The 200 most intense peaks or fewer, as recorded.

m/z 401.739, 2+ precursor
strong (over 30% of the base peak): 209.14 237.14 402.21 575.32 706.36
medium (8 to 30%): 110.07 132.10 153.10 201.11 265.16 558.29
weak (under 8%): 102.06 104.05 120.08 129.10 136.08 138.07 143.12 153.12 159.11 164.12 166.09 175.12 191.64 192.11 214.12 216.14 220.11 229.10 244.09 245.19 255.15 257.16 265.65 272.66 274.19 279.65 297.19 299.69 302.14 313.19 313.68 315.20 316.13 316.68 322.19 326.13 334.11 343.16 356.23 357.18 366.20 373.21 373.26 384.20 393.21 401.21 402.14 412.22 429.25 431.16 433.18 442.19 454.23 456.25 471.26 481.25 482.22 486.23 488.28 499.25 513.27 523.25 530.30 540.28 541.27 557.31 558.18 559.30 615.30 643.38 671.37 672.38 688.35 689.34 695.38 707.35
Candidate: not identified
Observed mass: 801.463 Da

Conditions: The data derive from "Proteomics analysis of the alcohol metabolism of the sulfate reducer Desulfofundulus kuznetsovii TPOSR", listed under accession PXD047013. Material from Desulfofundulus sp. TPOSR was analysed. Sample details: strain: TPOSR (DSM 110707); genome: GCF_011393055.1; material: cells; treatment: methanol (20 mM) as electron donor; time: mid-exponential phase. The peptides result from digestion with trypsin. Mass spectrometer Orbitrap Exploris 480, fragmentation HCD.